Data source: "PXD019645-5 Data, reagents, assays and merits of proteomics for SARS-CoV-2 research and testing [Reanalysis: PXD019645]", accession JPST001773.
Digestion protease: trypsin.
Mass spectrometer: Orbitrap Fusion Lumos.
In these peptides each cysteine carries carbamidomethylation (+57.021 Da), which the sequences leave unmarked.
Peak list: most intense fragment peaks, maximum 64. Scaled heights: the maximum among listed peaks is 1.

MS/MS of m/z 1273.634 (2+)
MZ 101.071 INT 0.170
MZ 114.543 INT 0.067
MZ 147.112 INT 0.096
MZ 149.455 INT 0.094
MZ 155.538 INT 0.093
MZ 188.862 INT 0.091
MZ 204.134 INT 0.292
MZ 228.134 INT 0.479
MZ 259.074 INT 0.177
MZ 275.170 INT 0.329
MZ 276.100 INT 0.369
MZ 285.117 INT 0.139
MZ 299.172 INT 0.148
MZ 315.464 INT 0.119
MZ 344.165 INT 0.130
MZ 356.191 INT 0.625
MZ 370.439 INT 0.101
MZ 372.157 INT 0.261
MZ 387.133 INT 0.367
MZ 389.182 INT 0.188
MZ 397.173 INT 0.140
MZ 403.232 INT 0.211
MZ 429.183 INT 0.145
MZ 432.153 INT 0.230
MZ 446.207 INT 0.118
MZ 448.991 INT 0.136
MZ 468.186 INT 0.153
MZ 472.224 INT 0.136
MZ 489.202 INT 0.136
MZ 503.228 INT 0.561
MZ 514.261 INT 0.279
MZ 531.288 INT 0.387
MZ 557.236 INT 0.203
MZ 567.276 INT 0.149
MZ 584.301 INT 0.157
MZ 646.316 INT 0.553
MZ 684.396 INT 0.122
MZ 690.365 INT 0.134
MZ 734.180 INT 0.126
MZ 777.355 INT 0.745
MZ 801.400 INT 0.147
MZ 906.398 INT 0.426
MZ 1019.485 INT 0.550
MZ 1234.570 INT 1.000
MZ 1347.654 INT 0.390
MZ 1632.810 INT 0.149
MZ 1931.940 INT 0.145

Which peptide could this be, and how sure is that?
1. VQQM(ox)IGQIDGLISQLEMDQQAGK 99%

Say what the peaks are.
m/z 1234.570: y11
m/z 777.355: y7
m/z 356.191: b3
m/z 503.228: b4
m/z 646.316: y6
m/z 1019.485: y9
m/z 228.134: b2
m/z 906.398: y8
m/z 1347.654: y12
m/z 531.288: y5
m/z 276.100: int. QM(ox)
m/z 275.170: y3
m/z 204.134: y2
m/z 514.261: y5-NH3
m/z 403.232: y4
m/z 101.071: Imm-Q
m/z 1632.810: y15
m/z 299.172: int. IGQ
m/z 801.400: b7
m/z 489.202: int. LEMD
m/z 446.207: int. QM(ox)IG
m/z 147.112: y1

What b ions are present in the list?
b2, b3, b4 and b7.